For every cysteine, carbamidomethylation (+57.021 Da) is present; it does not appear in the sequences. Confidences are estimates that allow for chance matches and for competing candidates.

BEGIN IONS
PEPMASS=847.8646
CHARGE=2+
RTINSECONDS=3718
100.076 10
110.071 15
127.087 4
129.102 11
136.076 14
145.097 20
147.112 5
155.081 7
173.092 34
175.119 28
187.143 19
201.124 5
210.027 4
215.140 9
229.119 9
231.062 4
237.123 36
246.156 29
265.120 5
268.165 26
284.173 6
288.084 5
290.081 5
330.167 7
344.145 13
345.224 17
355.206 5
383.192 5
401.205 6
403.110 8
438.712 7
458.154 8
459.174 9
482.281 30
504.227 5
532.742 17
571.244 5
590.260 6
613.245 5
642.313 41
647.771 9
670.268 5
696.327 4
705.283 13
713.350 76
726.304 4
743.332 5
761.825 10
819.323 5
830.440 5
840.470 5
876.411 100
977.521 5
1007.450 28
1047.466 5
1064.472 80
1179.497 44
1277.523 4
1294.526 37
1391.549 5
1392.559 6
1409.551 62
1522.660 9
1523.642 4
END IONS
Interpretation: ATIDDDGMYACHVAR
Assignment confidence: very strong, 99%
Mods: only the fixed ones; Chemical formula: C69H107N21O25S2; Calculated monoisotopic mass: 1693.7188 Da; Precursor mass error: -2.5 ppm; Matched intensity: 87%; Cleavages seen: 13 of 14; Protein match: Uncharacterized protein (DPMN_086695, A0A9D4KSC3); Protein positions: 28-42
Annotation: imm. H at 110.071, imm. Y at 136.076, a2 at 145.097, b2-18 at 155.081, b2 at 173.092, y1 at 175.119, int(TI-28) at 187.143, int(ID-28) at 201.124, int(TI) at 215.140, int(ID) at 229.119, int(DD) at 231.062, y2 at 246.156, b3-18 at 268.165, int(DDG) at 288.084, int(TID) at 330.167, int(IDD) at 344.145, y3 at 345.224, b4-18 at 383.192, b4 at 401.205, int(DDDG) at 403.110, y7^2 at 438.712, int(IDDD) at 459.174, y4 at 482.281, y8^2 at 504.227, y9^2 at 532.742, y10^2 at 590.260, b6-18 at 613.245, y5 at 642.313, y11^2 at 647.771, b7-18 at 670.268, y6-17 at 696.327, y12^2 at 705.283, y6 at 713.350, y13^2 at 761.825, b8 at 819.323, y7 at 876.411, y8 at 1007.450, y9-17 at 1047.466, y9 at 1064.472, y10 at 1179.497, y11-17 at 1277.523, y11 at 1294.526, y12-18 at 1391.549, y12-18+i at 1392.559, y12 at 1409.551, y13 at 1522.660

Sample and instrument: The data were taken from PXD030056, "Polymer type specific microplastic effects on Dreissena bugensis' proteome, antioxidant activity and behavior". Organism of origin: Dreissena rostriformis bugensis. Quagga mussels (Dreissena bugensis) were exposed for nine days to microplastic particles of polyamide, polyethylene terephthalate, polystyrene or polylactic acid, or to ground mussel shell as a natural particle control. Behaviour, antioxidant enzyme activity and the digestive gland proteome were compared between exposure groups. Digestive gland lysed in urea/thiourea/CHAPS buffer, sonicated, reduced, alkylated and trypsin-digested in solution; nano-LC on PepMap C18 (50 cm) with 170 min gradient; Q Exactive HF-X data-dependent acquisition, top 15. The sample: material: digestive gland. Digestion protease: trypsin. For these measurements the instrument was Q Exactive HF-X.